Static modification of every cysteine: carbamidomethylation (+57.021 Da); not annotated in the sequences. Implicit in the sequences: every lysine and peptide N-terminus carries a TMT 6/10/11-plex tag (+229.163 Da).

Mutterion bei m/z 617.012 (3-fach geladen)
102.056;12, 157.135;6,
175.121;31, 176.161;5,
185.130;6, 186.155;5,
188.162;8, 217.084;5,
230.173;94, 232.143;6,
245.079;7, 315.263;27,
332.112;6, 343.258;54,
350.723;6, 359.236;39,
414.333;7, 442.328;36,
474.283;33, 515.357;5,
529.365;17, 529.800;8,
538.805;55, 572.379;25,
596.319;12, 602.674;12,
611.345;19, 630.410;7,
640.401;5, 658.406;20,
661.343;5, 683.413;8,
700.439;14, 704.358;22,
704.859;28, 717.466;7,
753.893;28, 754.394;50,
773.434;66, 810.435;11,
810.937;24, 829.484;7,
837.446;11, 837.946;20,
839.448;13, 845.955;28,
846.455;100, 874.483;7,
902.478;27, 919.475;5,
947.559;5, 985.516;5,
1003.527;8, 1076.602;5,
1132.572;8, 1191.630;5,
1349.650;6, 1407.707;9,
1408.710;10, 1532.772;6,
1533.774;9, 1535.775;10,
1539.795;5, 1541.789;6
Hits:
1) LVSEDETEQGKR 0.99
Modified residues: only the fixed ones
Elemental formula: C72[13C]8H135N19[15N]2O28
Calculated monoisotopic mass: 1847.9995 Da
Intensity explained: 72%
Bonds covered: 9 of 11
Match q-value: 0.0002
From protein: 3-dehydroquinate synthase (aroB, B8FQ90)
Protein positions: 229-240
Species: Desulfitobacterium hafniense
Observed mass: 1848.014 Da
Explained peaks: y1+ at 175.121; y4+ at 717.466; y4++ at 359.236; y6+ at 947.559; y6++ at 474.283; y7+ at 1076.602; y7++ at 538.805; y8+ at 1191.630; y8++ at 596.319; y10+ at 1407.707; y10++ at 704.358; y11++ at 753.893; b1+ at 343.258; b2+ at 442.328; b3+ at 529.365; b4+ at 658.406; b5+ at 773.434; b6+ at 902.478; b7+ at 1003.527; b8+ at 1132.572; y2-NH3+ at 515.357; y3-NH3+ at 572.379; y4-NH3+ at 700.439; y4-NH3++ at 350.723; y5-NH3+ at 829.484; y7-H2O++ at 529.800; b7-H2O+ at 985.516; a1+ at 315.263; a2+ at 414.333; a4+ at 630.410; a6+ at 874.483; precursor-NH3+++ at 611.345; int. SE at 217.084; int. ED at 245.079; int. SED at 332.112; immonium E at 102.056; whole tag at 230.173; y10++ M+1 at 704.859; y11++ M+1 at 754.394; y10+ M+1 at 1408.710

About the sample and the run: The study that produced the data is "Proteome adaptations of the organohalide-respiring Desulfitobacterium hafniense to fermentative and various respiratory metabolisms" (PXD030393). The specimen is from Desulfitobacterium hafniense DCB-2. The sample: strain: DCB-2; material: cells; extract: OFF-Gel peptide fraction; fraction: 02. Proteins were proteolysed with trypsin. Recorded with HCD fragmentation (instrument: Orbitrap Fusion Lumos).